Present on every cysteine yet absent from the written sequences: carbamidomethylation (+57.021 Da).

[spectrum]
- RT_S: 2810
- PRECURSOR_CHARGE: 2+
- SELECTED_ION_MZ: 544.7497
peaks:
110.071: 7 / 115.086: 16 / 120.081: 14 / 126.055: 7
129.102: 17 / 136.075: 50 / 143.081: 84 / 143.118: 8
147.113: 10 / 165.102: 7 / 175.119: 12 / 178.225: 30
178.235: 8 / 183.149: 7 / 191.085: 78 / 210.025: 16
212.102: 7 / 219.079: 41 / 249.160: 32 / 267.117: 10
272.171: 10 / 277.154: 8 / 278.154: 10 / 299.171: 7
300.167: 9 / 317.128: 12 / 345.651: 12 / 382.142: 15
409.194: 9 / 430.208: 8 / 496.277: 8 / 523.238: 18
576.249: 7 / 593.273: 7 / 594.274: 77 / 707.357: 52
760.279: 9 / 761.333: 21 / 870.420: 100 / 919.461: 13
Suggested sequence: SMYIANMMK
ID confidence: confident
Other candidates: n/a
Modifications: none | Elemental formula: C46H77N11O13S3 | Precursor error: -1.5 ppm | Share of listed intensity explained: 62% | Bond coverage: 7 of 8 | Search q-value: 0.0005
Assigned peaks:
129.102 y1-H2O
136.075 Imm-Y
147.113 y1
191.085 a2
219.079 b2
249.160 internal YI-CO
277.154 internal YI
278.154 y2
299.171 internal IAN
317.128 internal ANM
382.142 b3
409.194 y3
430.208 internal IANM
523.238 y4
594.274 y5
707.357 y6
870.420 y7

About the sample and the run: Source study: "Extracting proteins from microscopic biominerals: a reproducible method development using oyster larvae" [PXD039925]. The sample analysed here came from Magallana hongkongensis. Enzyme: trypsin. Acquisition: HCD on Orbitrap Fusion Lumos.